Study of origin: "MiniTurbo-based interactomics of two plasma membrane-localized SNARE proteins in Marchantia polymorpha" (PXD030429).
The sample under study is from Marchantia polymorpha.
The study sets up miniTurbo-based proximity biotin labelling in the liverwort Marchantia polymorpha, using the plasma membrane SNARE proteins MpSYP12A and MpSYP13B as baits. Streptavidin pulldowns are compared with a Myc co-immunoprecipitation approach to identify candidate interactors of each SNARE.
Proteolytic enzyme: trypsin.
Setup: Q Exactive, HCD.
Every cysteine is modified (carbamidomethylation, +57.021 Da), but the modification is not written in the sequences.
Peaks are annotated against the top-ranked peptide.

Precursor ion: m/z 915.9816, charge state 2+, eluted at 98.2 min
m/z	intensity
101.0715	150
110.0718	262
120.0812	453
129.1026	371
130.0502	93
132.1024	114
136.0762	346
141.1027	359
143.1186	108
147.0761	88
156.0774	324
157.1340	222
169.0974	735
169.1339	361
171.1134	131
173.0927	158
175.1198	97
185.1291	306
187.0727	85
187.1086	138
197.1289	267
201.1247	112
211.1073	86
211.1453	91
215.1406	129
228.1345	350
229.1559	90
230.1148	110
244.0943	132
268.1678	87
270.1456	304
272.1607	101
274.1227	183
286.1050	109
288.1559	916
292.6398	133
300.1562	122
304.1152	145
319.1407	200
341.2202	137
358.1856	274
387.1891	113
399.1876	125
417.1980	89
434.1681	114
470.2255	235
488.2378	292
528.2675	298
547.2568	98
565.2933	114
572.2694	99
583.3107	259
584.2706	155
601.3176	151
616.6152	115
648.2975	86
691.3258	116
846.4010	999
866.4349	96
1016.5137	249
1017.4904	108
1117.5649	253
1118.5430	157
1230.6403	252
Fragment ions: 110.07 (immonium H) | 136.08 (immonium Y) | 156.08 (y1) | 157.13 (a2) | 185.13 (b2) | 268.17 (int GIP) | 272.16 (b3) | 286.11 (int SDT-H2O) | 300.16 (int PTT) | 304.12 (int SDT) | 319.14 (y2) | 387.19 (b4) | 417.20 (int LSDT) | 434.17 (y3) | 470.23 (b5-H2O) | 488.24 (b5) | 528.27 (int PTTLD) | 547.26 (y4) | 583.31 (b6-H2O) | 601.32 (b6) | 648.30 (y5) | 846.40 (y7) | 1016.51 (y9) | 1117.56 (y10) | 1230.64 (y11)
Top hit: ALSDTIITGIPTTLDYH - 0.99
Calculated mass: 1829.9411 Da
Precursor error: +4.1 ppm
Matched intensity: 42%
Bond coverage: 13 of 16
Protein match: Biotin carboxylase (AXG93_669s1170, A0A176W9Z8)
Location: 504-520
Observed mass: 1829.949 Da
Termini: one end was not made by the enzyme